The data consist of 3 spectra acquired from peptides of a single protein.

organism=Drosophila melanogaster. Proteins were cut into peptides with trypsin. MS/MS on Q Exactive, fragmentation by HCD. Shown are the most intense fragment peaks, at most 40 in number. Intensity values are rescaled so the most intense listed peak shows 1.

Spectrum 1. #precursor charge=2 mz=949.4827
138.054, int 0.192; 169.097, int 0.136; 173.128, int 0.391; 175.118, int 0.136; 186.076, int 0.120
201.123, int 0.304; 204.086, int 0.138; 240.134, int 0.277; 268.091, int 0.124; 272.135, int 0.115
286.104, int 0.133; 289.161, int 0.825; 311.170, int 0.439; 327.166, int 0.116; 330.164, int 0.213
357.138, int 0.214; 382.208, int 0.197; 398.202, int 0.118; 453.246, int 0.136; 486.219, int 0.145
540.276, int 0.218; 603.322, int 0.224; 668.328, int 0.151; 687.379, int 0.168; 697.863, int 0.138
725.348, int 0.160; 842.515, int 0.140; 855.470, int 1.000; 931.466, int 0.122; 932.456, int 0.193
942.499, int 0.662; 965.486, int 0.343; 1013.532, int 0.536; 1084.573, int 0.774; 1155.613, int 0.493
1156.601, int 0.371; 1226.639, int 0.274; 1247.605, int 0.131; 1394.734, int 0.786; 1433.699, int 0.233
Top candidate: SIESSPAAAAASPAAQAAQAK, 99%
Labelled peaks:
* 169.10 = internal PA
* 173.13 = a2
* 201.12 = b2
* 240.13 = internal PAA
* 311.17 = internal PAAA
* 327.17 = internal SPAA
* 330.16 = b3
* 382.21 = internal PAAAA
* 453.25 = internal PAAAAA
* 486.22 = b5-H2O
* 687.38 = y7
* 697.86 = y16^2+
* 725.35 = b8-H2O
* 855.47 = y9
* 942.50 = y10
* 1013.53 = y11
* 1084.57 = y12
* 1155.61 = y13
* 1226.64 = y14
* 1394.73 = y16

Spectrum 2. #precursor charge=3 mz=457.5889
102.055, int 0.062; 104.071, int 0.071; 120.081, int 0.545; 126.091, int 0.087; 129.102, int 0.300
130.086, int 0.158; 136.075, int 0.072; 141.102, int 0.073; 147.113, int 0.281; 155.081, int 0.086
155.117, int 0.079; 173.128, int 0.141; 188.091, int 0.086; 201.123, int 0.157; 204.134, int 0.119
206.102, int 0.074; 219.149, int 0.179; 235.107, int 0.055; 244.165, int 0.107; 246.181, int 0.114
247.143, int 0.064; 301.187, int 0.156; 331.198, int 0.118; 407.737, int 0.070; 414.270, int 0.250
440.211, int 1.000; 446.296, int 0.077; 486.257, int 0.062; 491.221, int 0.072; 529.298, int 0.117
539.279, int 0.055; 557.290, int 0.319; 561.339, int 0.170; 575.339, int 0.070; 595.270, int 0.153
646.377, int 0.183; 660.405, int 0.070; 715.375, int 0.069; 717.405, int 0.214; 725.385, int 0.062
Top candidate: KIDEAPAAETVVK, 99%
Labelled peaks:
* 102.06 = imm E
* 129.10 = y1-H2O
* 130.09 = y1-NH3
* 147.11 = y1
* 173.13 = y3^2+
* 246.18 = y2
* 407.74 = y8^2+
* 446.30 = y4
* 486.26 = b4
* 529.30 = a5
* 539.28 = b5-H2O
* 557.29 = b5
* 575.34 = y5
* 646.38 = y6
* 725.39 = b7

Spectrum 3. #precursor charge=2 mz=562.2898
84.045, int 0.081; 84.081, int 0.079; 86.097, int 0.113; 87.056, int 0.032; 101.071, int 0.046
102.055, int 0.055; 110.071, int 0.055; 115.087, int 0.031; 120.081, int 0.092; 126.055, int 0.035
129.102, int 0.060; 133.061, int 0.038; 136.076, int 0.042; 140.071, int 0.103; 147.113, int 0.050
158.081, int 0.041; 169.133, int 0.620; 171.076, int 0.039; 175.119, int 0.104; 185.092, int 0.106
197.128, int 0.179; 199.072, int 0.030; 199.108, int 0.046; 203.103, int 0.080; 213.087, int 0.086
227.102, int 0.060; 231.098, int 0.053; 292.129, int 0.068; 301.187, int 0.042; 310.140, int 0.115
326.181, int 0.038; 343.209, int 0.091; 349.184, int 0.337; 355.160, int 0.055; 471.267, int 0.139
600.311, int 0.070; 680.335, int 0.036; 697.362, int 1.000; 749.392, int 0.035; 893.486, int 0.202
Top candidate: ETPVPEQPAR, 99%
Labelled peaks:
* 84.05 = imm E-H2O
* 101.07 = imm Q
* 102.06 = a1
* 169.13 = internal PV-CO
* 175.12 = y1
* 197.13 = internal PV
* 199.11 = internal TP
* 203.10 = a2
* 213.09 = b2-H2O
* 227.10 = internal PE
* 231.10 = b2
* 310.14 = b3-H2O
* 326.18 = y3-NH3
* 343.21 = y3
* 349.18 = y6^2+
* 355.16 = internal PEQ
* 471.27 = y4
* 600.31 = y5
* 680.34 = y6-NH3
* 697.36 = y6
* 893.49 = y8

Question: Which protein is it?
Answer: Protein bangles and beads (bnb, P29746).

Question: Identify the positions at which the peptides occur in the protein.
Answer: ETPVPEQPAR (207-216), SIESSPAAAAASPAAQAAQAK (269-289), KIDEAPAAETVVK (380-392).

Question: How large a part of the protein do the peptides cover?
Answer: Residue count: 44 covered of 442 total (10%).